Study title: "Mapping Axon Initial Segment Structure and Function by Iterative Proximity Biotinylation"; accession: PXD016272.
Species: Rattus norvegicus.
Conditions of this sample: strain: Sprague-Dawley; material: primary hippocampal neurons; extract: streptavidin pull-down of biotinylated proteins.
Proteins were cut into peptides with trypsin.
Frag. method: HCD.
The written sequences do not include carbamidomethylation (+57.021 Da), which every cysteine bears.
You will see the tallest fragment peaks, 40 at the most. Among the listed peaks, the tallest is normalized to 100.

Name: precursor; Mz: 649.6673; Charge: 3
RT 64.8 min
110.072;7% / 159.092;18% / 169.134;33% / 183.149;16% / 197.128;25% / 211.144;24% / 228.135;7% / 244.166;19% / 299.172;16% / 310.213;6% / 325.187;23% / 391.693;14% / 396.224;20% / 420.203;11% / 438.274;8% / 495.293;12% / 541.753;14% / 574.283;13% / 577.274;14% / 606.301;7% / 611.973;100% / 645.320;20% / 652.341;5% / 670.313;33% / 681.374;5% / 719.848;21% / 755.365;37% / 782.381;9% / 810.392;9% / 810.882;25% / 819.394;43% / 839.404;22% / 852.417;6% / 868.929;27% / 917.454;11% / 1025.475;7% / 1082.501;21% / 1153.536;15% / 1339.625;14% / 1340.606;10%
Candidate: IPVQAVWAGWGHASENPK, confident, 99%
Modifications: none | Molecular formula: C90H131N25O24 | Mass error: +0.1 ppm | Measured neutral mass: 1945.980 Da | Residues whose order the peaks leave open: S14-N16, P17-K18
Assigned peaks:
110.072 → imm H
159.092 → imm W
169.134 → internal PV-CO
183.149 → a2
197.128 → internal PV
211.144 → b2
228.135 → internal VQ
244.166 → y2
299.172 → internal VQA
310.213 → b3
325.187 → internal PVQ
391.693 → y7++
396.224 → internal PVQA
420.203 → y8++
438.274 → b4
495.293 → internal PVQAV
541.753 → y10++
574.283 → y5
577.274 → y11++
611.973 → y17+++
645.320 → y6
670.313 → y12++
681.374 → internal PVQAVW
719.848 → y13++
755.365 → y14++
782.381 → y7
810.392 → y15-H2O++
810.882 → y15-NH3++
819.394 → y15++
839.404 → y8
852.417 → b16++
868.929 → y16++
917.454 → y17++
1025.475 → y9
1082.501 → y10
1153.536 → y11
1339.625 → y12